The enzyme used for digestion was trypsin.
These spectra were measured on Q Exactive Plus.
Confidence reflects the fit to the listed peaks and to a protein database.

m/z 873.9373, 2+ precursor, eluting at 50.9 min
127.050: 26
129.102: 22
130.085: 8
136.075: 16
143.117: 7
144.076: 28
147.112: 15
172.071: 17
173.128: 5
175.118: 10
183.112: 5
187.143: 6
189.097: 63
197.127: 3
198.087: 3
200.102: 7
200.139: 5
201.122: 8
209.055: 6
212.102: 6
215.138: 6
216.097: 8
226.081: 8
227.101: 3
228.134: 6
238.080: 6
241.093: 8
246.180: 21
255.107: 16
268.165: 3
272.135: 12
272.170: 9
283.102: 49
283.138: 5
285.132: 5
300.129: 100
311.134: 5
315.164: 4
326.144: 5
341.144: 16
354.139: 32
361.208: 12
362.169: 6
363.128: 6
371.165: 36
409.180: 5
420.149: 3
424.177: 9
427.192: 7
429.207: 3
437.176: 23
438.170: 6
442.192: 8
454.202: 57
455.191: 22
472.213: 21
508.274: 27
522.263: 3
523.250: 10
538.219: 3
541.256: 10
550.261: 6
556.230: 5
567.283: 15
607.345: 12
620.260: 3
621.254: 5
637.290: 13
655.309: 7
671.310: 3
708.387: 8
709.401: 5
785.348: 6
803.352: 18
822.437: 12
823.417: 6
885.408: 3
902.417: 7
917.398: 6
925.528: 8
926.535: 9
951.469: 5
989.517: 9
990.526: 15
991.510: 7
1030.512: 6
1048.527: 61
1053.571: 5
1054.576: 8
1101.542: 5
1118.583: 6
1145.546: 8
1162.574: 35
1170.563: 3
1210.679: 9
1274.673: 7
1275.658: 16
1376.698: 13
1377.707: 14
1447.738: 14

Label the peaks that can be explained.
- 147.112: y1
- 246.180: y2
- 361.208: y3
- 508.274: y4
- 607.345: y5
- 708.387: y6
- 822.437: y7
- 951.469: y8
- 1048.527: y9
- 1162.574: y10
- 1275.658: y11
- 1376.698: y12
- 1447.738: y13
- 172.071: b1
- 300.129: b2
- 371.165: b3
- 472.213: b4
- 129.102: y1-H2O
- 130.085: y1-NH3
- 1030.512: y9-H2O
- 1145.546: y10-NH3
- 283.102: b2-NH3
- 354.139: b3-NH3
- 454.202: b4-H2O
- 455.191: b4-NH3
- 567.283: b5-H2O
- 144.076: a1
- 272.135: a2
- 173.128: internal TV-CO
- 183.112: internal TV-H2O
- 187.143: internal TI-CO
- 197.127: internal TI-H2O
- 198.087: internal NT-H2O
- 200.102: internal QA
- 200.139: internal IN-CO
- 201.122: internal TV
- 212.102: internal NP
- 215.138: internal TI
- 216.097: internal NT
- 227.101: internal PE
- 228.134: internal IN
- 315.164: internal NTV
- 341.144: internal NPE
- 362.169: internal VFD
- 442.192: internal PENT
- 541.256: internal PENTV
- 1377.707: y12+i

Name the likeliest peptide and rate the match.
[Carbamidomethyl]-NQATINPENTVFDVK
Probability: 90%
Other contenders: nothing close